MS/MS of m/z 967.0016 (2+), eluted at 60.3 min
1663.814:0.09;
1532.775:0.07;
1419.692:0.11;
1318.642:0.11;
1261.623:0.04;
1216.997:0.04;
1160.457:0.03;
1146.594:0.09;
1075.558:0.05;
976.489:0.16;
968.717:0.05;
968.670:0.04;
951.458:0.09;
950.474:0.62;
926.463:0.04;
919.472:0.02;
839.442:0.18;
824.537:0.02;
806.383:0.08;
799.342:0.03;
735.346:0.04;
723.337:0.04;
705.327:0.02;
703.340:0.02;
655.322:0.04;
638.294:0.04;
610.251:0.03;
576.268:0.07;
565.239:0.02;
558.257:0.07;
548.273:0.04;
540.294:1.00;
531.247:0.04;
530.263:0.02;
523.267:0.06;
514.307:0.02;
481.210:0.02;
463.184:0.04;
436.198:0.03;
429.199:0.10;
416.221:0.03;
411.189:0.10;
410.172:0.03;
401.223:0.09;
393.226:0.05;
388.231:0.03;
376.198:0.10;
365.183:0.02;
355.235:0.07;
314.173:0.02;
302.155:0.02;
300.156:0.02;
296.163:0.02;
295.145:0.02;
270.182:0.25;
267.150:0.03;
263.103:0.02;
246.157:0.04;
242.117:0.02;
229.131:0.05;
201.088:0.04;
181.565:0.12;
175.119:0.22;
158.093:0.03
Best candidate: VK[Acetyl]MLTGDAVGIAK[Acetyl]ETC[Carbamidomethyl]R [90%]
Modified residues: acetylation on K2, acetylation on K13 and carbamidomethylation on C16
Molecular formula: C81H141N23O27S2
Monoisotopic mass: 1931.9809 Da
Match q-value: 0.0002
Source protein: Plasma membrane ATPase 1 (PMA1, P05030)
Residues: 554-570
Measured neutral mass: 1931.989 Da
Peak labels: y1-NH3+ (158.093), y1+ (175.119), b2+ (270.182), internal-IAK[Acetyl] (355.235), b3+ (401.223), y3+ (436.198), b4+ (514.307), y4+ (565.239), y5+ (735.346), y6+ (806.383), y7+ (919.472), y8+ (976.489), y9+ (1075.558), y10+ (1146.594), y11+ (1261.623), y12+ (1318.642), y13+ (1419.692), y14+ (1532.775), y15+ (1663.814)

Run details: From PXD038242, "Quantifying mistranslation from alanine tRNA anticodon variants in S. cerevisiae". The sample under study is from Saccharomyces cerevisiae. Sample conditions: material: cells; medium: medium lacking leucine and uracil. Cleavage enzyme: trypsin. Measured on Orbitrap Eclipse (HCD).